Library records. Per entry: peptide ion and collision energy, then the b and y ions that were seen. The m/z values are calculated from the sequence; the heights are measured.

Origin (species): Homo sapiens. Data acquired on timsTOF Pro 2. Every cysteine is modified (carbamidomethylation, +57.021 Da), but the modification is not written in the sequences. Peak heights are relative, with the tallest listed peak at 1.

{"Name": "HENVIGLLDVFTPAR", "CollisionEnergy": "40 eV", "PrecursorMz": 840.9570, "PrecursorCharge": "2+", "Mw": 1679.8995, "mz_values": [267.11,343.21,381.15,444.26,480.22,593.30,690.39,763.41,805.42,876.49,918.50,1031.59,1088.61,1090.59,1201.69,1237.66,1338.71,1414.81,1543.85], "intensity_values": [1.00,0.11,0.50,0.79,0.58,0.70,0.13,0.62,0.82,0.46,0.28,0.34,0.70,0.82,0.34,0.59,0.78,0.89,0.64], "ion": ["b2","y3","b3","y4","b4","b5","y6","b7","y7","b8","y8","y9","y10","b10","y11","b11","b12","y13","y14"]}

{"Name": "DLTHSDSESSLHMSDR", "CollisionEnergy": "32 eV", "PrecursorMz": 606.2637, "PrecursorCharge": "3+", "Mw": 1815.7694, "mz_values": [229.12,323.14,377.18,508.22,530.21,574.75,632.27,645.28,655.29,675.78,756.32,845.39,932.43,972.39,1059.42], "intensity_values": [0.54,0.43,0.44,0.49,0.83,0.66,0.51,0.49,1.00,0.43,0.40,0.37,0.21,0.41,0.30], "ion": ["b2","y5^2","y3","y4","b10^2","y10^2","y11^2","y5","b12^2","y12^2","b7","y7","y8","b9","b10"]}

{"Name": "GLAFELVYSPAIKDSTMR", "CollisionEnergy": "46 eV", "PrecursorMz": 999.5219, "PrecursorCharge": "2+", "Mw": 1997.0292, "mz_values": [494.24,518.26,850.45,921.48,1018.53,1105.57,1268.63,1367.70], "intensity_values": [0.88,0.46,0.44,1.00,0.69,0.51,0.43,0.53], "ion": ["y4","b5","y7","y8","y9","y10","y11","y12"]}

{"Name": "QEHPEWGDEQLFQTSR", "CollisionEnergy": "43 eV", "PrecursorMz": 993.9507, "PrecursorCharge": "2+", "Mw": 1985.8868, "mz_values": [395.17,751.41,807.34,864.36,979.39,1008.51,1180.56,1366.64,1592.73], "intensity_values": [1.00,0.69,0.75,0.81,0.68,0.58,0.57,0.42,0.39], "ion": ["b3","y6","b6","b7","b8","y8","y10","y11","y13"]}

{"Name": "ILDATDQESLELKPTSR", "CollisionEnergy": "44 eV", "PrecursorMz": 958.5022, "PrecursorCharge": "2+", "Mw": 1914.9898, "mz_values": [413.24,460.25,588.35,629.31,701.43,757.37,886.42,943.56,1030.59,1086.53,1503.76,1654.85], "intensity_values": [0.78,0.75,1.00,0.67,0.38,0.75,0.54,0.50,0.79,0.07,0.18,0.21], "ion": ["b4","y4","y5","b6","y6","b7","b8","y8","y9","b10","y13","b15"]}

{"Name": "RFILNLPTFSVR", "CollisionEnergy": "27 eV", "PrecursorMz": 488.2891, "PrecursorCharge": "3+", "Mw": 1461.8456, "mz_values": [274.19,304.18,353.70,361.22,379.24,417.26,508.29,530.34,609.34,644.39,706.39,757.47,955.57], "intensity_values": [0.09,0.06,0.76,0.33,0.35,0.57,0.25,0.43,0.43,1.00,0.41,0.24,0.15], "ion": ["y2","b2","y6^2","y3","b6^2","b3","y4","b4","y5","b5","y6","b6","b8"]}

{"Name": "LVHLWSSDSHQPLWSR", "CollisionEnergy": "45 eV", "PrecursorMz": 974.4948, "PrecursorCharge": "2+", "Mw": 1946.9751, "mz_values": [350.22,463.30,658.37,736.41,786.43,823.45,923.48,1010.52,1162.56,1290.62,1299.61,1485.69], "intensity_values": [1.00,0.72,0.61,0.87,0.29,0.28,0.28,0.36,0.79,0.88,0.45,0.24], "ion": ["b3","b4","y5","b6","y6","b7","y7","y8","b10","b11","y11","y12"]}